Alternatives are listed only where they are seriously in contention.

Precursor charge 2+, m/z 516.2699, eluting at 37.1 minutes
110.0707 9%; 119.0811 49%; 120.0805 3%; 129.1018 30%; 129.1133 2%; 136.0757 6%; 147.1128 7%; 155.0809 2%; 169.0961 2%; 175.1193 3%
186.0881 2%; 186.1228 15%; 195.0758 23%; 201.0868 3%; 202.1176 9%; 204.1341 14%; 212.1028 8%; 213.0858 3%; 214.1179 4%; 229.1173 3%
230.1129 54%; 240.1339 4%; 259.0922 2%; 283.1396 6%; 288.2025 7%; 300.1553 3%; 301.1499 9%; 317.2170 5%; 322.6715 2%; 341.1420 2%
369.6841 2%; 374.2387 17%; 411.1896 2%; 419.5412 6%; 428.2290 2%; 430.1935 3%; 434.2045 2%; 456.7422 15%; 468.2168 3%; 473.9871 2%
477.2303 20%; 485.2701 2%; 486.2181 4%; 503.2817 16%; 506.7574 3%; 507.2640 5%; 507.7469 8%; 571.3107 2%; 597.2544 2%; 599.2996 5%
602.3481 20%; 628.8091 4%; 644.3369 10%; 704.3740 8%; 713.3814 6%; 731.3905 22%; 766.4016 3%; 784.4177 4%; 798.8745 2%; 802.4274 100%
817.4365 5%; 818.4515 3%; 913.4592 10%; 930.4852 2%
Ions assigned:
m/z 147.1128: y1 +K
m/z 204.1341: y2 +G
m/z 317.2170: y3 +L
m/z 374.2387: y4 +G
m/z 503.2817: y5 +E
m/z 602.3481: y6 +V
m/z 731.3905: y7 +E
m/z 802.4274: y8 +A
m/z 930.4852: y9 +Q
m/z 230.1129: b2 +TQ
m/z 301.1499: b3 +A
m/z 430.1935: b4 +E
m/z 129.1018: y1-H2O
m/z 186.1228: y2-H2O
m/z 485.2701: y5-H2O
m/z 713.3814: y7-H2O
m/z 784.4177: y8-H2O
m/z 913.4592: y9-NH3
m/z 456.7422: y9-H2O^2
m/z 212.1028: b2-H2O
m/z 213.0858: b2-NH3
m/z 283.1396: b3-H2O
m/z 202.1176: a2
m/z 507.2640: precursor-H2O^2
m/z 201.0868: internal-AE
m/z 229.1173: internal-EV
m/z 300.1553: internal-AEV
Rank 1: TQAEVEGLGK (0.99)
Mods: none; Precursor mass error: -4.1 ppm; Share of listed intensity explained: 64%; Backbone bonds with an ion: 9 of 9; From protein: Plectin (LOC113834516, A0A8C2MMF7); Protein positions: 1174-1183; Neutral mass: 1030.525 Da; Stretches of unproven order: none

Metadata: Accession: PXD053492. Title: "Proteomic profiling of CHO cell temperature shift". Taxon: Cricetulus griseus. Sample details: strain: CHO-K1 (monoclonal antibody producing); material: cells; medium: SFM-II; treatment: temperature shift to 31 °C. Cleaved with trypsin. Which instrument and fragmentation? Orbitrap Eclipse and HCD.